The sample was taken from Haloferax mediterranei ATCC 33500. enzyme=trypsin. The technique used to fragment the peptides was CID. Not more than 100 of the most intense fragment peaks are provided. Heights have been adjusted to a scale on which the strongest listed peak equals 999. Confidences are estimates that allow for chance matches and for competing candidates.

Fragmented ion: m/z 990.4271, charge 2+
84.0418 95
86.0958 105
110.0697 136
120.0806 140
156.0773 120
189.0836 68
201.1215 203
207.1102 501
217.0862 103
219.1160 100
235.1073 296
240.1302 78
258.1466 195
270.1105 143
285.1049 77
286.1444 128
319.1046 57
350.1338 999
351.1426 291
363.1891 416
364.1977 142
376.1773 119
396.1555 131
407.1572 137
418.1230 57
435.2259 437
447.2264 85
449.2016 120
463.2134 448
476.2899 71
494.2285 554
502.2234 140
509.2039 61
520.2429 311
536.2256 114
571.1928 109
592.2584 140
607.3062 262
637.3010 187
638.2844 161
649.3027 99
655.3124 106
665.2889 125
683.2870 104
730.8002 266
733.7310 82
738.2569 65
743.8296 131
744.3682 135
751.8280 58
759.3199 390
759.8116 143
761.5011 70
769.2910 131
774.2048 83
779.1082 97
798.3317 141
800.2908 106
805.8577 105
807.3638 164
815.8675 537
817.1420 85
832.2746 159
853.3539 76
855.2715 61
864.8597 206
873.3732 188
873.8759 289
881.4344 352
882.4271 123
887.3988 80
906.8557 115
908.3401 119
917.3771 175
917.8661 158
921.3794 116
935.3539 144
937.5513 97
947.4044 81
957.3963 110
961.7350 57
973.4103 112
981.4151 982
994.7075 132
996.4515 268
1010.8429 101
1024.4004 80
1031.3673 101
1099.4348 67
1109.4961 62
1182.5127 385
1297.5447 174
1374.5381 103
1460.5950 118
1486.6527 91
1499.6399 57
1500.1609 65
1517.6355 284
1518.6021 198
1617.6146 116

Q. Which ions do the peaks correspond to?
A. 86.0958 = imm. L/I | 110.0697 = imm. H | 120.0806 = imm. F | 207.1102 = a(2) | 235.1073 = b(2) | 258.1466 = y(2)-18 | 350.1338 = b(3) | 363.1891 = y(3) | 435.2259 = a(4) | 449.2016 = DIGY internal | 463.2134 = b(4) | 494.2285 = y(4) | 502.2234 = b(5)-18 | 520.2429 = b(5) | 607.3062 = y(5) | 665.2889 = b(6)-18 | 730.8002 = y(12)^2+ | 743.8296 = b(13)^2+ | 744.3682 = y(6) | 759.3199 = y(13)^2+ | 798.3317 = b(7) | 807.3638 = y(14)-17^2+ | 815.8675 = y(14)^2+ | 864.8597 = y(15)-17^2+ | 873.3732 = y(15)^2+ | 873.8759 = y(15)^2+ M+1 | 881.4344 = y(7) | 917.3771 = b(16)^2+ | 981.4151 = precursor-18^2+ | 996.4515 = y(8) | 1099.4348 = b(10) | 1182.5127 = y(10) | 1297.5447 = y(11) | 1460.5950 = y(12) | 1486.6527 = b(13) | 1499.6399 = y(13)-18 | 1517.6355 = y(13)

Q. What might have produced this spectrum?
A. SFDIGYDGEDHHIMSEK - 0.99

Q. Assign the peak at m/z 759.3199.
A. Ion: y(13)^2+. m/z: 759.3199. Corresponds to the last 13 residues (GYDGEDHHIMSEK), charge 2+.

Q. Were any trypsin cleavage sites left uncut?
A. The peptide contains none.

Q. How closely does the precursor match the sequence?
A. Error +1.5 ppm vs. calculated m/z 990.4256.